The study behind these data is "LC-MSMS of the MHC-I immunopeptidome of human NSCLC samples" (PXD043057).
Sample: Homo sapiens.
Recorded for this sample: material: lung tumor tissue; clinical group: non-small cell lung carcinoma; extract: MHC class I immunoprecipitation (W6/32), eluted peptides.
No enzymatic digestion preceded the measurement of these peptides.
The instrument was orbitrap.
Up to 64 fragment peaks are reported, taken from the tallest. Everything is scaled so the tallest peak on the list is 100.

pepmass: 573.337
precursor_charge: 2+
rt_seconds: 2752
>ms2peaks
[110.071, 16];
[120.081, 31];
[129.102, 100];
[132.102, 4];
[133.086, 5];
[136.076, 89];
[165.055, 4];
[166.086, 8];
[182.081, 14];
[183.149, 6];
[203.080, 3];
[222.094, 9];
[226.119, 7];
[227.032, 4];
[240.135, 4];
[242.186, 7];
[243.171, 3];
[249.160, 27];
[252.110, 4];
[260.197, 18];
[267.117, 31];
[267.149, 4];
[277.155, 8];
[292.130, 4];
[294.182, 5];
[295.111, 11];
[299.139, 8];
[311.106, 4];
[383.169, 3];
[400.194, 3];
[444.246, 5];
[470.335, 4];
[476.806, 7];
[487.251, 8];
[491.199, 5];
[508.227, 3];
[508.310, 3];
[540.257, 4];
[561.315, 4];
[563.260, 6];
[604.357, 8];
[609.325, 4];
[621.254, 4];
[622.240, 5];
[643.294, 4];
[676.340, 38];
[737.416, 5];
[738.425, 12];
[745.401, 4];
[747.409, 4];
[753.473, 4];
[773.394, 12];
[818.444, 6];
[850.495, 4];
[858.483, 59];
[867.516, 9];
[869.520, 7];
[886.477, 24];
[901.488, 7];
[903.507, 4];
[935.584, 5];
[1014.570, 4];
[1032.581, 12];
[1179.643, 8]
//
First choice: IYQRDPLKL - secure, 99%
Elemental formula: C53H88N14O14; Calculated mass: 1144.6604 Da; Share of listed intensity explained: 45%; Bonds covered: 7 of 8; Protein's organism: Homo sapiens; Precursor neutral mass: 1144.659 Da
Peaks accounted for: y1 +L (132.102), y2 +K (260.197), y4 +PL (470.335), y7 +QRD (869.520), y8 +Y (1032.581), b2 +IY (277.155), b4 +QR (561.315), b5 +D (676.340), b6 +P (773.394), b7 +L (886.477), b8 +K (1014.570), y2-H2O (242.186), y2-NH3 (243.171), a2 (249.160), a6 (745.401), a7 (858.483), internal QRD (400.194), internal YQRD (563.260), immonium Y (136.076)